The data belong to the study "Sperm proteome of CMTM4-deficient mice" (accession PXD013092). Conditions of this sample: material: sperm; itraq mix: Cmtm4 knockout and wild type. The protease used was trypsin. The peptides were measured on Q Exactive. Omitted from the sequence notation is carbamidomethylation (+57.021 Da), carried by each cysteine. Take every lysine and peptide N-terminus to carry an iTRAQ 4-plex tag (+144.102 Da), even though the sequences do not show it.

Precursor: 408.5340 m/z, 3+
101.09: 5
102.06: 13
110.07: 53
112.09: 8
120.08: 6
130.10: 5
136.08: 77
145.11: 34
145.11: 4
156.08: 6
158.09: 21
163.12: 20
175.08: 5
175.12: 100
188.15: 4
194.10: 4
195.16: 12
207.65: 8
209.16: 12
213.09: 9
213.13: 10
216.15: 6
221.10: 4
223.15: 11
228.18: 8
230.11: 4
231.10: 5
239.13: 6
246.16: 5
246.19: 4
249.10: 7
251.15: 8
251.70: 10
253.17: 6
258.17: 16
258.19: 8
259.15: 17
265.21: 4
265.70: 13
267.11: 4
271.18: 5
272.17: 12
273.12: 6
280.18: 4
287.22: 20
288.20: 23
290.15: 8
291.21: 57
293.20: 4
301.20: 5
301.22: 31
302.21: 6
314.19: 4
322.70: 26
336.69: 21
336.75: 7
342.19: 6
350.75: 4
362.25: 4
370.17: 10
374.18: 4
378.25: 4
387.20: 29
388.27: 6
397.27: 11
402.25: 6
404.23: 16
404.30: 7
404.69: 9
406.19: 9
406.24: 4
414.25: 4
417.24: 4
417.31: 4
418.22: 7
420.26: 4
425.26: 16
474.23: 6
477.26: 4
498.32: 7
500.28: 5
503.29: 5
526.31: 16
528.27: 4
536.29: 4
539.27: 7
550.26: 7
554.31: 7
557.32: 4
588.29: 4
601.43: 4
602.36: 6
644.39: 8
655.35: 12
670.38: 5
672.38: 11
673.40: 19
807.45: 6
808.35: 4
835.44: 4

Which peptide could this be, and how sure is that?
#1 NM[Oxidation]YTEHLR, probability 90%

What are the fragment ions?
y1	175.12
y2	288.20
y3	425.26
y3(2+)	213.13
y4	554.31
y5	655.35
b1	259.15
b2	406.19
y1-NH3	158.09
y2-NH3	271.18
y4-H2O	536.29
b2-CH4SO	342.19
immonium E	102.06
immonium H	110.07
immonium R-NH3	112.09
immonium Y	136.08
cleaved tag	145.11

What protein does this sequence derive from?
Epididymis-specific alpha-mannosidase (Man2b2, O54782), residues 433 to 440.

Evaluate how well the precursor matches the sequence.
Theory gives m/z 408.5368; the error is then -6.9 ppm.